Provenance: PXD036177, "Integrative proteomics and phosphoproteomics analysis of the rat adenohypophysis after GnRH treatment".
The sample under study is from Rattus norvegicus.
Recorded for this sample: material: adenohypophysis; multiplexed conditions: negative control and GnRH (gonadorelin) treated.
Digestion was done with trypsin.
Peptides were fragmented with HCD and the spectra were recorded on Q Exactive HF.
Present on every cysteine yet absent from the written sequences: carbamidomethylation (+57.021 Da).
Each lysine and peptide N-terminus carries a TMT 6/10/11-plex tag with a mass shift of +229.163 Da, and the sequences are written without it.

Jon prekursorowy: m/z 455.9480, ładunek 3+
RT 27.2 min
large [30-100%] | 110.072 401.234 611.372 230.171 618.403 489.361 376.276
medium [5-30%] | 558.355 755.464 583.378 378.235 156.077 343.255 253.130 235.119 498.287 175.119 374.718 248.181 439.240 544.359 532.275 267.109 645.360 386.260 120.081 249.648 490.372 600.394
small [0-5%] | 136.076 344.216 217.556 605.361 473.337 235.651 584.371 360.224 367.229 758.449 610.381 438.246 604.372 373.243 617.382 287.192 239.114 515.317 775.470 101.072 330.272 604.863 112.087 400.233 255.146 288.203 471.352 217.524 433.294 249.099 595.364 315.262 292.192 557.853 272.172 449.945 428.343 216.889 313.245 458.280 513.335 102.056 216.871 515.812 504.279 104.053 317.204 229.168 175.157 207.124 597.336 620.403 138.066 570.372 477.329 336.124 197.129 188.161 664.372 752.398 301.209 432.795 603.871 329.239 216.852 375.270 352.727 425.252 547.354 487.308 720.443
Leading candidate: GNPLHELK (prob. 99%)
PTMs: only the fixed ones
Molecular formula: C56[13C]8H106N14[15N]2O16
Calculated mass: 1364.8182 Da
Mass error: +2.9 ppm
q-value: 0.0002
Taxon: Rattus norvegicus
Stretches of unproven order: none
Fragment ions: 102.056 E immonium; 110.072 H immonium; 230.171 tag ion; 239.114 HE-CO internal; 249.099 HE-H2O internal; 267.109 HE internal; 287.192 b1; 373.243 a2; 374.718 b5(2+); 376.276 y1; 378.235 y4(2+); 401.234 b2; 439.240 b6(2+); 449.945 p-H2O(3+); 471.352 y2-H2O; 489.361 y2; 498.287 b3; 583.378 a4; 600.394 y3-H2O; 611.372 b4; 618.403 y3; 755.464 y4